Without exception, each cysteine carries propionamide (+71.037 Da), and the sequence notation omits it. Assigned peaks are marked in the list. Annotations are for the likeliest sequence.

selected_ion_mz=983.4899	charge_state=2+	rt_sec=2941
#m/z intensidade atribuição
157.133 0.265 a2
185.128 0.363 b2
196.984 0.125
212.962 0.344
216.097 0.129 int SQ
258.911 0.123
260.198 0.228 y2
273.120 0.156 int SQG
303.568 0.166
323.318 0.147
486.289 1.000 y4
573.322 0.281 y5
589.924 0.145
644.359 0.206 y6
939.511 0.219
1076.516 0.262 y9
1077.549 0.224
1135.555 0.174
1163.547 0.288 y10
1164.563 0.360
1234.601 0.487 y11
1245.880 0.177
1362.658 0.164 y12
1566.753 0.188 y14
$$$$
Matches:
#1 ALSQGFQASW(kyn)NQASPEIK (confidence 85%)
PTMs: oxidation to kynurenine on W10
Elemental formula: C86H132N24O29
Calculated mass: 1964.9592 Da
Mass error: +3.1 ppm
Bond coverage: 10 of 17
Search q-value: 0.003
Source protein: Retinol dehydrogenase 16 (all-trans) (RDH16, A0A3Q1N166)
Measured neutral mass: 1964.965 Da
Order not fixed by the main ion series: A1-L2, S3-Q4, G5-F6, W10-Q12, P15-E16, I17-K18

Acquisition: Derived from Bos taurus. The sample: strain: German Holstein; material: kidney cortex and medulla; medium: total mixed ration, 15% crude protein. Digestion: trypsin. Which instrument? Q Exactive HF.